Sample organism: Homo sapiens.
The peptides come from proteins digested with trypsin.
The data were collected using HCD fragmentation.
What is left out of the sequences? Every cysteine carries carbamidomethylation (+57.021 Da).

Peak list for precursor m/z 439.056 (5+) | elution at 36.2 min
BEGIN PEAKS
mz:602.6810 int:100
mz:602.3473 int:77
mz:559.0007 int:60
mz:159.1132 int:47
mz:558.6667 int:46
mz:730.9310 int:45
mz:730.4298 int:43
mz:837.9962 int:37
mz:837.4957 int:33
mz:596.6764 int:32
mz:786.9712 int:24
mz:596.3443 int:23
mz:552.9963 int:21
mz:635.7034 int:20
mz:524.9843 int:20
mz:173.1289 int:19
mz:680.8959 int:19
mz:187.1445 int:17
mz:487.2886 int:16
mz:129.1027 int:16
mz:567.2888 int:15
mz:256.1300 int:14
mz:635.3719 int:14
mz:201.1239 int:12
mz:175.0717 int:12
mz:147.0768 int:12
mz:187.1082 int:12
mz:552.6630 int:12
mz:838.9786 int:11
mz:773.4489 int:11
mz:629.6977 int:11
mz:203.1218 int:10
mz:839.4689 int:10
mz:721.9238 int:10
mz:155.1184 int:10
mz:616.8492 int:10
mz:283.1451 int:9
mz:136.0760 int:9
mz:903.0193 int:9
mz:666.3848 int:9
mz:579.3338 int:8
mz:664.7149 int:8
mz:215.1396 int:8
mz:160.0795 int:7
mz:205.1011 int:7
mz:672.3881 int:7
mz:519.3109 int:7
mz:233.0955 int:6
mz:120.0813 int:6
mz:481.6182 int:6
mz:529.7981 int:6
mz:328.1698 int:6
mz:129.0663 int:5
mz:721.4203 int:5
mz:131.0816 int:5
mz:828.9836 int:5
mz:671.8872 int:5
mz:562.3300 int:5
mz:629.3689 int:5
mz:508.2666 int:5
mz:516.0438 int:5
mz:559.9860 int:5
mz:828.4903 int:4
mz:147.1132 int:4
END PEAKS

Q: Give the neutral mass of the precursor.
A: 2190.244 Da; that is (m/z − 1.00728) times 5.

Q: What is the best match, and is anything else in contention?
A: LSSVMTIVKSRPFREKQGK
Posterior probability: 99%

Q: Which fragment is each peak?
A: 120.08: imm F, 129.10: y1-H2O, 147.11: y1, 173.13: a2, 187.11: y2-NH3, 201.12: b2, 487.29: y12³⁺, 524.98: y13³⁺, 558.67: y14³⁺, 559.00: y14³⁺ isotope, 602.35: y15³⁺, 602.68: y15³⁺ isotope, 616.85: y10²⁺, 635.37: y16³⁺, 635.70: y16³⁺ isotope, 671.89: y11-H2O²⁺, 672.39: y11-NH3²⁺, 680.90: y11²⁺, 721.42: y12-H2O²⁺, 721.92: y12-NH3²⁺, 730.43: y12²⁺, 730.93: y12²⁺ isotope, 786.97: y13²⁺, 828.49: y14-H2O²⁺, 828.98: y14-NH3²⁺, 837.50: y14²⁺, 838.00: y14²⁺ isotope, 903.02: y15²⁺

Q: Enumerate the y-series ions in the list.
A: y1, y10, y11, y12, y13, y14, y15 and y16.

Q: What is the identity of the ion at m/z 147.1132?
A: The ion y1 accounts for m/z 147.1132: the last residue (K), charge 1+.

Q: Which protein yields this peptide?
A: rRNA methyltransferase 3, mitochondrial (MRM3, Q9HC36), residues 104 to 122.